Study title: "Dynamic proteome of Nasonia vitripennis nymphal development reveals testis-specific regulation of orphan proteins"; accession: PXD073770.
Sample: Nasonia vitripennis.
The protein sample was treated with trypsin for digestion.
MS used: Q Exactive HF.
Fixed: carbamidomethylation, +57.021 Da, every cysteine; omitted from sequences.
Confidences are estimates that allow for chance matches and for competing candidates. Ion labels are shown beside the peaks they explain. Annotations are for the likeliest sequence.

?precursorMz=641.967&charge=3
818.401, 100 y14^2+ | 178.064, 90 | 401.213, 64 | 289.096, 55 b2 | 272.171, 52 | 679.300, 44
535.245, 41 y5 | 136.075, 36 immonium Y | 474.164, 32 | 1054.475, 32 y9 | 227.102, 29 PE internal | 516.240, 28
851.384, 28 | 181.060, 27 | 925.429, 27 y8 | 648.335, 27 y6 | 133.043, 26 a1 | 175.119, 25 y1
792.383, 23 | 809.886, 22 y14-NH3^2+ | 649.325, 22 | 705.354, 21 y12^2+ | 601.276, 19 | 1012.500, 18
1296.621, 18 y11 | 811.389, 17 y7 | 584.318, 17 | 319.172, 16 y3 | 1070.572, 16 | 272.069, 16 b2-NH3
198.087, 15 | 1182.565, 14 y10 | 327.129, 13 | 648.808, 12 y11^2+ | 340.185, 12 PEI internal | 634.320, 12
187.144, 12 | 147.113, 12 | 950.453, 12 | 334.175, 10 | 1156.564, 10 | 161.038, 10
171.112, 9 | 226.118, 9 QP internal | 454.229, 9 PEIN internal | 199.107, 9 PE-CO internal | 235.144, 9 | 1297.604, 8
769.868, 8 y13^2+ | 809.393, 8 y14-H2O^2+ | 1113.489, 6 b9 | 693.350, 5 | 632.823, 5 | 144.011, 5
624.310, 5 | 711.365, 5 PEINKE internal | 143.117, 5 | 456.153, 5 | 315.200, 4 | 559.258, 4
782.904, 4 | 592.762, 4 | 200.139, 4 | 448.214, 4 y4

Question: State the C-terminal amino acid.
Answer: Arginine, written R.

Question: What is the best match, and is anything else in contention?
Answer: CQPEINKENYLSEGSR
Certainty: secure